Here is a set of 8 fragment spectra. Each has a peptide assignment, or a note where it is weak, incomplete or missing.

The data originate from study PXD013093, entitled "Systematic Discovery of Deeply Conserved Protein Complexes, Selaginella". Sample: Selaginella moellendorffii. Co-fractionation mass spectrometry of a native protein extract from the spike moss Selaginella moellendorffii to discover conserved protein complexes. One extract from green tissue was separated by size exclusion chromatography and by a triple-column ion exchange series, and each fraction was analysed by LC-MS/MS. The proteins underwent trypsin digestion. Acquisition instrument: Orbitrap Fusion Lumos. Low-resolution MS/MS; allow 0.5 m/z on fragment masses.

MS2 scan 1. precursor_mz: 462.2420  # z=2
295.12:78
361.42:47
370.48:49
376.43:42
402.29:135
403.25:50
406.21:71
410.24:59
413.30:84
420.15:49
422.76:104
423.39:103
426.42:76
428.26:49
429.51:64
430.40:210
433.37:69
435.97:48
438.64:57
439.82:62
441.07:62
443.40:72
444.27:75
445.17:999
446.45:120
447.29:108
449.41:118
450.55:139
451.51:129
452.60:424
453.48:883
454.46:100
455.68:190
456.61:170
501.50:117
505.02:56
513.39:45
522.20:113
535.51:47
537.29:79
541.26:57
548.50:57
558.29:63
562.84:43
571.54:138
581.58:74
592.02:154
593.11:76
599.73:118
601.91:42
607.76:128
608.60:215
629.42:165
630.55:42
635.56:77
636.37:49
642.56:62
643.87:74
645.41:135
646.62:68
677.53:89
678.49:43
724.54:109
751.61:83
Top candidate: M(ox)FQVINR
Conf.: toss-up
What each peak is: y3 = 402.29 | y4 = 501.50 | y5 = 629.42 | b2 = 295.12 | b3 = 423.39 | b4 = 522.20 | b3-NH3 = 406.21 | parent-H2O++ = 453.48 | y3 iso1 = 403.25 | y5 iso1 = 630.55

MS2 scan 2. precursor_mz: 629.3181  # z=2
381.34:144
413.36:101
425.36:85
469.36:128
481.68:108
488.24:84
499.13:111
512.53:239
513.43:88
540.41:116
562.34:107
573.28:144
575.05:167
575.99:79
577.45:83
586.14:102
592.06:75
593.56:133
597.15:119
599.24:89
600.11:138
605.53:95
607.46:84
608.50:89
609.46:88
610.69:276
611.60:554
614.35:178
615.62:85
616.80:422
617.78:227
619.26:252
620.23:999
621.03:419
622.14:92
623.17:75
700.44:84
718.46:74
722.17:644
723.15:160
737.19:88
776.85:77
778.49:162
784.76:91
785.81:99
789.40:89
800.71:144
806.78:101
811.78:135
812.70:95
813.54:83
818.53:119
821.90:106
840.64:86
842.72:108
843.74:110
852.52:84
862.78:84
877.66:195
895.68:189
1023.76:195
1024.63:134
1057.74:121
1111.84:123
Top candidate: no reliable match

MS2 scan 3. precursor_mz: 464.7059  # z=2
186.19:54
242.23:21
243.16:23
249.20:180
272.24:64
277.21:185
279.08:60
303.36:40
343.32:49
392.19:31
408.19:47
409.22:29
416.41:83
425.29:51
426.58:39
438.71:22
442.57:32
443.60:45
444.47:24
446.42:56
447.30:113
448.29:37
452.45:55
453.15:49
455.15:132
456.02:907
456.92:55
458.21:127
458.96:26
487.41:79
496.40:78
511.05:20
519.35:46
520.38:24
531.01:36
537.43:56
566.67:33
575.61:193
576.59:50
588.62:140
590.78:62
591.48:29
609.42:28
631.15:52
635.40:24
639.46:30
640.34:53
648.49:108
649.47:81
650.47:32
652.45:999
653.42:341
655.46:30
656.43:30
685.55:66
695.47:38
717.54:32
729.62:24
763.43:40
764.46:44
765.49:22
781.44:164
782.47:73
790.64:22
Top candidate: unidentified

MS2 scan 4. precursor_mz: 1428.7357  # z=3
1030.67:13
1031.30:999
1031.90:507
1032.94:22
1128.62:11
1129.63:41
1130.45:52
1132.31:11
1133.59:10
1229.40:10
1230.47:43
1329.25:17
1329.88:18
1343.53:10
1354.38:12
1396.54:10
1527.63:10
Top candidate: not identified

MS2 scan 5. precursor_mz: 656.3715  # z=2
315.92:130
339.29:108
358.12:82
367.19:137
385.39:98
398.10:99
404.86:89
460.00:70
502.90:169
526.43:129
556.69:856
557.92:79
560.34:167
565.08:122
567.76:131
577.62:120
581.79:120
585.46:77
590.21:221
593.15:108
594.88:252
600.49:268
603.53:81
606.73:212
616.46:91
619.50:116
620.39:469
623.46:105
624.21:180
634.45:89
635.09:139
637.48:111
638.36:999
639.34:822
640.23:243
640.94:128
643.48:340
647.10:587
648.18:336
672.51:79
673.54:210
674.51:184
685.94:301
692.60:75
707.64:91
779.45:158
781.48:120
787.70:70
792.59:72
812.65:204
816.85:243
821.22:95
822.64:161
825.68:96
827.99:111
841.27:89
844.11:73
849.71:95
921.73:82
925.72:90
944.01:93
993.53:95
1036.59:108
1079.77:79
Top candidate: none found

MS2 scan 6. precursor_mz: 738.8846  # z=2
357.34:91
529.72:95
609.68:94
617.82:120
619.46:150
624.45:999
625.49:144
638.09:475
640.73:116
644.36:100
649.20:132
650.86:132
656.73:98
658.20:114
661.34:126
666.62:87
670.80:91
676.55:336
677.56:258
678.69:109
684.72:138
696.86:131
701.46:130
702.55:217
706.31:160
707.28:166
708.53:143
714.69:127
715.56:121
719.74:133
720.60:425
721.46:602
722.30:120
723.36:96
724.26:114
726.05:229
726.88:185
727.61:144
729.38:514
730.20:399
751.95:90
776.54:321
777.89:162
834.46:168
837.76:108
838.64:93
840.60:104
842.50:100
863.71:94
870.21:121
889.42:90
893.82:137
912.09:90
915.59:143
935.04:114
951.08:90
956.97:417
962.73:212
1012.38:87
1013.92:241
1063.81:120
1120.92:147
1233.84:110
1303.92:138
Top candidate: unidentified

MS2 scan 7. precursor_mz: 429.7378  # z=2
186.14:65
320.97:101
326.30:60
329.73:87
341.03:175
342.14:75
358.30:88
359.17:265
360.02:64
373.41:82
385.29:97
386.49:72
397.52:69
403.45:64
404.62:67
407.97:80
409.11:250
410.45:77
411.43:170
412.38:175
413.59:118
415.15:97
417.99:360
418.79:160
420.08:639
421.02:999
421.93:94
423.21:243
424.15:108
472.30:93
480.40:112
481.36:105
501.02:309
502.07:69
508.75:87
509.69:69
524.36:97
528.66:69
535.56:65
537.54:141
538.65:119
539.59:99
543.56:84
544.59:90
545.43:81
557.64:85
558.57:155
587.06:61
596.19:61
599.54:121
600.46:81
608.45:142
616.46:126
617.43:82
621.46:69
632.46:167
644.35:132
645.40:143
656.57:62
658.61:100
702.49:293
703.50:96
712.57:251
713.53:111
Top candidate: QNNELLK
Conf.: likely
What each peak is: y3 = 373.41 | y5 = 616.46 | b5 or y5-NH3 = 599.54 | b6 or y6-H2O = 712.57 | parent-H2O++ = 421.02

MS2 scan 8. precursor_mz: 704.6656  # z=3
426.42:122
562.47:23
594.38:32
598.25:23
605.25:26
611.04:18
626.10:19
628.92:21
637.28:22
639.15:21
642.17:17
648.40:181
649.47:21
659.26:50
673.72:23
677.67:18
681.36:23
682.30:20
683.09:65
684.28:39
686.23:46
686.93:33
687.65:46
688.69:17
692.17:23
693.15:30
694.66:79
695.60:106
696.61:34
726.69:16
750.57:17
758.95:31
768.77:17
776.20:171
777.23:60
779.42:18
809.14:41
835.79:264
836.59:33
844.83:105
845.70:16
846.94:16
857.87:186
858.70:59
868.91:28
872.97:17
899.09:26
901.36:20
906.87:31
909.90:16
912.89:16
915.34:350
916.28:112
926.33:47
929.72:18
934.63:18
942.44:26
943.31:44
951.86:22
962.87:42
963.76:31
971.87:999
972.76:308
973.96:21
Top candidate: no confident match